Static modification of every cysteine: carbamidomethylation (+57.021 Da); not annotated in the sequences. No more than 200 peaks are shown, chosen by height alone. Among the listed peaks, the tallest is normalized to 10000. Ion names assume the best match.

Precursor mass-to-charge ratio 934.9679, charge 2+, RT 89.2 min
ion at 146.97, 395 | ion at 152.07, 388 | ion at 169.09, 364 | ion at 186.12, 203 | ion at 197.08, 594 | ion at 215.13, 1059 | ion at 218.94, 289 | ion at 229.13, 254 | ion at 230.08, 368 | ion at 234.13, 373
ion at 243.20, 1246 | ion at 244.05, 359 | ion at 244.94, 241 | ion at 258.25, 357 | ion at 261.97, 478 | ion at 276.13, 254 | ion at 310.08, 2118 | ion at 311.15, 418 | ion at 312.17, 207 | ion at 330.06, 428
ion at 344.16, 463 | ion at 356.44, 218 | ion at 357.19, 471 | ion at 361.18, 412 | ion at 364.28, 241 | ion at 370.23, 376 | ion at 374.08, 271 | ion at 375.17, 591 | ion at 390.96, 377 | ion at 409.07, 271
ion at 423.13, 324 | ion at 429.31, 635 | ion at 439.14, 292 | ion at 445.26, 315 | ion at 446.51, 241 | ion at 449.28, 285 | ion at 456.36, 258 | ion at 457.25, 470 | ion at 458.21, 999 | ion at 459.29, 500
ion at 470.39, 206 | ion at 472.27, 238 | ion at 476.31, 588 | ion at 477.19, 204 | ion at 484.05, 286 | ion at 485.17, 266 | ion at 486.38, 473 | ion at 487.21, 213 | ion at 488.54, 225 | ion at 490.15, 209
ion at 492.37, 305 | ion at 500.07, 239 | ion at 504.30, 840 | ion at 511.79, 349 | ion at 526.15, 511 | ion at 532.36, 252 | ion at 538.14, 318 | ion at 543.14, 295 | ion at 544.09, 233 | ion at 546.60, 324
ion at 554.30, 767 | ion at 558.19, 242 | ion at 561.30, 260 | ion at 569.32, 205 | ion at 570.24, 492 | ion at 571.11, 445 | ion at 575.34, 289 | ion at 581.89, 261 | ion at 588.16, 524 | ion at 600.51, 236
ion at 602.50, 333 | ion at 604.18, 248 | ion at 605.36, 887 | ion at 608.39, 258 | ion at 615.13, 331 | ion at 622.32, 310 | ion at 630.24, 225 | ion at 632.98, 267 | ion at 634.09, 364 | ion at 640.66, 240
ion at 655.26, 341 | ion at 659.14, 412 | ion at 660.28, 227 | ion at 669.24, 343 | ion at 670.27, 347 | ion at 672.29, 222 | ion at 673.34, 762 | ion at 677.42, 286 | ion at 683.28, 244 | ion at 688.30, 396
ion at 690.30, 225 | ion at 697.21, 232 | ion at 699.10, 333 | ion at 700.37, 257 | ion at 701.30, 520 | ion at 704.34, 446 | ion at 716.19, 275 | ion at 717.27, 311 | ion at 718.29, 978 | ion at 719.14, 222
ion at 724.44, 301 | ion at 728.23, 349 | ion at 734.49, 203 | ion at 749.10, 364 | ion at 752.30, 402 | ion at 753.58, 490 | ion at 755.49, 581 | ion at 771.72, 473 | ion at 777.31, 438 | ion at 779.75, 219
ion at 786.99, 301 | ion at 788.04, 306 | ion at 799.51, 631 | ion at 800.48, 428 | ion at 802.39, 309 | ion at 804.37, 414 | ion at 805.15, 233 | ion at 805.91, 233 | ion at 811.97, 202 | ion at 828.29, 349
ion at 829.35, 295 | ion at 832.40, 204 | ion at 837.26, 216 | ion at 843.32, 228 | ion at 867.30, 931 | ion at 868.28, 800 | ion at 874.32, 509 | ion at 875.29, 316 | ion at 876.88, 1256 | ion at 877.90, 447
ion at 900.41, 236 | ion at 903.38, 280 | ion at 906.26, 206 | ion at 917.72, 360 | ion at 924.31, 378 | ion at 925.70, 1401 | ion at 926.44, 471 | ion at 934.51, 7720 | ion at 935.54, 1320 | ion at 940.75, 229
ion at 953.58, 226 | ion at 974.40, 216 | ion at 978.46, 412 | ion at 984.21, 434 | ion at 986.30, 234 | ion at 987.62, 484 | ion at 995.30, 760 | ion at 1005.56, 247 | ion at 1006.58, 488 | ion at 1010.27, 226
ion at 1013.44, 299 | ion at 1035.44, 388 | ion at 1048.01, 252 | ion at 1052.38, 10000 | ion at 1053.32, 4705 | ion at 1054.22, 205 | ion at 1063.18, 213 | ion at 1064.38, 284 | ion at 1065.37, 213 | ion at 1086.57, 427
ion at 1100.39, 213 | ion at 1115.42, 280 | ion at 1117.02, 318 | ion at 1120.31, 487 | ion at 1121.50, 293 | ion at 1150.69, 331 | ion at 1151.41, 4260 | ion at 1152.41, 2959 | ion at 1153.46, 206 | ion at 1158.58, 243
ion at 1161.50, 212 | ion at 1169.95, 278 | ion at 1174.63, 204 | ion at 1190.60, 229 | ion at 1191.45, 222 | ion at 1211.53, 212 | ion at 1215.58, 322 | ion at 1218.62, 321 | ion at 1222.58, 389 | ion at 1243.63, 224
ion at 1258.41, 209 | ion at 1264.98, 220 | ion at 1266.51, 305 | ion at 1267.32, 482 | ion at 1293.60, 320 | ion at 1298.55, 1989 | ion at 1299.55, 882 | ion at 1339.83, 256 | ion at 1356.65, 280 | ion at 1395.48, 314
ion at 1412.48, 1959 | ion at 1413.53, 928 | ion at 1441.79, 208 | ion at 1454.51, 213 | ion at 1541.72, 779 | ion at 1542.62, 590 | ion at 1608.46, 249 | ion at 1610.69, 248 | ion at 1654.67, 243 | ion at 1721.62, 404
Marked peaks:
146.97  y1
276.13  y2
375.17  y3
504.30  y4
605.36  y5
752.30  y6
867.30  y7
995.30  y8
1052.38  y9
1151.41  y10
1298.55  y11
1412.48  y12
1541.72  y13
1654.67  y14
215.13  b2
457.25  b4
718.29  b6
874.32  b8
197.08  b2-H2O
310.08  b3-H2O
439.14  b4-H2O
554.30  b5-NH3
700.37  b6-H2O
701.30  b6-NH3
690.30  a6
925.70  parent-H2O^2
719.14  b6+i
875.29  b8+i
1053.32  y9+i
1152.41  y10+i
1299.55  y11+i
1413.53  y12+i
1542.62  y13+i
Peptide: LTLENFVGQDFTEVEK
ID confidence: almost certain
Lower-ranked matches: n/a
Modifications: none; Precursor error: +0.5 ppm; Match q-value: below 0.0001; Protein match: non-specific serine/threonine protein kinase (HMPREF0389_00441, D6GS84); Observed mass: 1867.921 Da

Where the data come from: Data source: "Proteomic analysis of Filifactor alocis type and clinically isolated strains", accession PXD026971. The sample was taken from Filifactor alocis. Sample details: material: cells; medium: fastidious anaerobe agar; time: 3 days; extract: tryptic digest (PreOmics iST). Proteins were proteolysed with trypsin. Fragment spectra were generated by HCD and measured on Orbitrap Fusion. MS2 resolution: low (0.5 m/z tolerance).